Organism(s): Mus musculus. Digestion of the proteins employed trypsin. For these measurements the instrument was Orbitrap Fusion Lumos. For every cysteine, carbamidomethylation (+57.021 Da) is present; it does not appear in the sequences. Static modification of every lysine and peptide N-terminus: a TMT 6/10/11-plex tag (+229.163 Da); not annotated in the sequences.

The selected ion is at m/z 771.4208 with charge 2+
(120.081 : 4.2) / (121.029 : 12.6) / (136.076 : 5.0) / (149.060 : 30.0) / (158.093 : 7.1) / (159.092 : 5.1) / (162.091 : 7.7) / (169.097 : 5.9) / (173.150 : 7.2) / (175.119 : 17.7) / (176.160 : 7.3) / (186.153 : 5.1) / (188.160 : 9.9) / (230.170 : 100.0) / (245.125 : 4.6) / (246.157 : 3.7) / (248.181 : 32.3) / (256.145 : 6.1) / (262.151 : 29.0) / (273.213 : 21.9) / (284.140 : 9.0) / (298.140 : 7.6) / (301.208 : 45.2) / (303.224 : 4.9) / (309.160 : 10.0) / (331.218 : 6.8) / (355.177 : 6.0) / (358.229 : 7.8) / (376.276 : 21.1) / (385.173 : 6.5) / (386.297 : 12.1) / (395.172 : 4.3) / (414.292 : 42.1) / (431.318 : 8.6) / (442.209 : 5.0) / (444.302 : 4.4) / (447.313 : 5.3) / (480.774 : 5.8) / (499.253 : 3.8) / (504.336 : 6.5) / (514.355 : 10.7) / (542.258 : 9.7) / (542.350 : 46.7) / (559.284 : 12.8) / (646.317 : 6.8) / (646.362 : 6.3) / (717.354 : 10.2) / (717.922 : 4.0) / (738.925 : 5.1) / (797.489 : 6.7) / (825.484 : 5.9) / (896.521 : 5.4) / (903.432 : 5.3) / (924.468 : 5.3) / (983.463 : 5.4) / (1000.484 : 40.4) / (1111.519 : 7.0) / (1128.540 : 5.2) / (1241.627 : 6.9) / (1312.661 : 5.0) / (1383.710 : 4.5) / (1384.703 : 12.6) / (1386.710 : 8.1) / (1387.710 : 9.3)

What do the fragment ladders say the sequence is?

A precursor at m/z 771.4208 with charge 2+ means a neutral mass of 1540.827 Da.

Take water plus a proton (19.018) as the start and read the y series from the C-terminus:
y1 175.119: +156.101 = R
y2 262.151: +87.032 = S
y 559.284: +297.133 = an open gap
y 646.317: +87.033 = S
y 717.354: +71.037 = A
y 903.432: +186.078 = W
y 1000.484: +97.052 = P
y 1128.540: +128.056 = Q
y 1241.627: +113.087 = L/I
Intact peptide (MH+) less the final y ion: 300.21 = A with the terminal +229.16

With a proton (1.007) as the starting point, the b ladder from the N-terminus reads:
b1 301.208: +300.201 = A with the terminal +229.16
b2 414.292: +113.084 = L/I
b3 542.350: +128.058 = Q
b5 825.484: +283.134 = a gap that could be P + W
b6 896.521: +71.037 = A

That gives ALQPWAS<gap 297.133>SR; these steps do not settle the rest. Each L may be isoleucine.

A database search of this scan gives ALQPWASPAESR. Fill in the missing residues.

Gap 297.133 -> PAE (297.132)
Peptide mass: 1540.820 Da (calculated).

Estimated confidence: confident, 99%
Ion assignments: 230.170: intact tag, 542.350: b3, 301.208: b1, 414.292: b2, 1000.484: y9, 262.151: y2, 273.213: a1, 175.119: y1, 559.284: y5, 386.297: a2, 514.355: a3, 717.354: y7, 542.258: y5-17, 284.140: PW internal, 298.140: PAE internal, 158.093: y1-17, 1111.519: y10-17, 1241.627: y11, 646.317: y6, 797.489: a5, 385.173: SPAE internal, 256.145: PW-28 internal, 355.177: PWA internal, 825.484: b5, 169.097: PA internal, 983.463: y9-17, 896.521: b6, 903.432: y8, 1128.540: y10, 159.092: Imm-W, 442.209: PWAS internal, 245.125: y2-17